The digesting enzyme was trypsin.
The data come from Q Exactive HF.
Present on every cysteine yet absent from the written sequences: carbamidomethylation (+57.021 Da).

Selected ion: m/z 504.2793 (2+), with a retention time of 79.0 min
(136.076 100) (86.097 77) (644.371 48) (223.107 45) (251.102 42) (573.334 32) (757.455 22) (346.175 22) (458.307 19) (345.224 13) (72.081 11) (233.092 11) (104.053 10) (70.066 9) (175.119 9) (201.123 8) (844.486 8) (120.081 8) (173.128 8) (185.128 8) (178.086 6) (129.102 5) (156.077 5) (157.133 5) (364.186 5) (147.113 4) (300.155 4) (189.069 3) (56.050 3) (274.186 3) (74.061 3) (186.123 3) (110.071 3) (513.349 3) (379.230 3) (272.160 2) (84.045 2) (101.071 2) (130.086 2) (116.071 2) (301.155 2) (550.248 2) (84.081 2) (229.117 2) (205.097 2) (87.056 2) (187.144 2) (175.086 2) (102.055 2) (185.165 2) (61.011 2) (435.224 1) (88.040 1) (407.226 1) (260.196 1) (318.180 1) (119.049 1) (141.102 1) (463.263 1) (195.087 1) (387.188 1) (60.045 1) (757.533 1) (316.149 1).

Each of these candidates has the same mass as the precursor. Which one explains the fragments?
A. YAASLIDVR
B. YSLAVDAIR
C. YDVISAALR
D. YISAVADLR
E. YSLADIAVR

Candidate E. b and y ions that find a matching peak: 3 for A, 9 for B, 2 for C, 6 for D and 13 for E.

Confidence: 0.99
Fragment ions:
60.05 → imm S
72.08 → imm V
86.10 → imm L/I
88.04 → imm D
136.08 → imm Y
157.13 → LA-CO internal
173.13 → SL-CO internal
175.12 → y1
185.13 → LA internal
201.12 → SL internal
223.11 → a2
229.12 → DI internal
233.09 → b2-H2O
251.10 → b2
272.16 → SLA internal
274.19 → y2
300.16 → LAD internal
345.22 → y3
346.18 → b3-H2O
364.19 → b3
379.23 → y7++
387.19 → SLAD internal
407.23 → a4
435.22 → b4
458.31 → y4
550.25 → b5
573.33 → y5
644.37 → y6
757.46 → y7
844.49 → y8